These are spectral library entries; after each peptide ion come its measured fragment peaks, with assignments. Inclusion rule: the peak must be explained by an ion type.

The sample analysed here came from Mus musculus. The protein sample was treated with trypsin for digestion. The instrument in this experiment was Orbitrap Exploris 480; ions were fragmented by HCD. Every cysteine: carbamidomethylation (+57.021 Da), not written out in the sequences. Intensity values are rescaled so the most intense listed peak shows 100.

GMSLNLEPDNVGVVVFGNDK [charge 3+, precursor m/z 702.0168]
120.081, 16% = immonium F
129.102, 18% = y1-H2O
147.113, 9% = y1
157.097, 5% = internal-VG
161.074, 14% = a2
171.149, 20% = internal-VV-CO
173.128, 9% = internal-SL-CO
189.069, 12% = b2
199.144, 12% = internal-VV
200.139, 7% = internal-LN-CO
201.123, 5% = internal-SL
213.087, 12% = internal-PD
219.150, 5% = internal-VF-CO
228.134, 13% = internal-LN
230.076, 5% = internal-DN
247.144, 5% = internal-VF
256.165, 15% = internal-VGV
258.090, 10% = b3-H2O
262.139, 13% = y2
276.101, 15% = b3
315.167, 8% = internal-SLN
327.129, 30% = internal-PDN
355.235, 6% = internal-VGVV
357.177, 7% = internal-NLE
359.156, 6% = y3-NH3
371.174, 7% = b4-H2O
376.182, 15% = y3
416.179, 6% = y4-NH3
426.198, 15% = internal-PDNV
433.204, 57% = y4
434.164, 12% = internal-FGND
483.217, 9% = internal-PDNVG
486.202, 11% = b5-NH3
562.257, 5% = y5-H2O
563.246, 10% = y5-NH3
580.272, 100% = y5
582.288, 14% = internal-PDNVGV
599.286, 8% = b6-NH3
616.314, 9% = b6
662.314, 5% = y6-NH3
679.340, 80% = y6
727.344, 8% = b7-H2O
728.332, 12% = b7-NH3
745.356, 11% = b7
778.408, 65% = y7
877.482, 14% = y8
934.498, 73% = y9
1033.569, 6% = y10
1054.450, 5% = b10-NH3
1071.475, 11% = b10
1210.544, 5% = b12-NH3
1227.559, 8% = b12
1359.683, 7% = y13
Reliability: 0.99

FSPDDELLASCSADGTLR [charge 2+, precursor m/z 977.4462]
120.081, 9% = immonium F
175.119, 19% = y1
207.112, 7% = a2
328.113, 27% = internal-PDD
358.160, 9% = internal-DEL
446.271, 31% = y4
457.154, 31% = internal-PDDE
570.241, 25% = internal-PDDEL
683.321, 11% = internal-PDDELL
719.365, 9% = y7
754.355, 8% = y14^2
804.345, 10% = b7
860.397, 6% = y16^2
879.402, 21% = y8
966.427, 65% = y9
1037.469, 100% = y10
1150.551, 55% = y11
1263.632, 21% = y12
1392.675, 8% = y13
1507.705, 9% = y14
1622.720, 5% = y15
Reliability: 0.99

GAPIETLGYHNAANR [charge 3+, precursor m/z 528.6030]
110.071, 100% = immonium H
129.066, 18% = b2
136.075, 53% = immonium Y
175.119, 35% = y1
226.119, 11% = b3
451.711, 12% = y8^2
545.274, 21% = y5
614.300, 11% = y11-H2O^2
623.298, 17% = y11^2
679.843, 10% = y12^2
682.334, 24% = y6
902.421, 21% = y8
Reliability: 0.99

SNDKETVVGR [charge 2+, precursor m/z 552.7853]
158.092, 10% = y1-NH3
175.119, 50% = y1
202.082, 19% = b2
232.140, 15% = y2
317.108, 9% = b3
331.209, 19% = y3
394.734, 14% = y7^2
430.278, 19% = y4
509.268, 12% = y9^2
531.324, 80% = y5
543.779, 10% = p-H2O^2
544.276, 12% = p-NH3^2
574.243, 11% = b5
642.353, 11% = y6-H2O
660.366, 100% = y6
788.463, 30% = y7
903.486, 26% = y8
Reliability: 0.99

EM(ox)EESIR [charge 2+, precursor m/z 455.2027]
112.087, 11% = immonium R-NH3
158.093, 15% = y1-NH3
175.119, 100% = y1
213.087, 17% = b2-CH4SO
259.074, 40% = b2-H2O
277.085, 9% = b2
288.201, 15% = y2
375.235, 53% = y3
486.266, 14% = y4-H2O
504.278, 43% = y4
615.309, 39% = y5-H2O
633.320, 98% = y5
Reliability: 0.99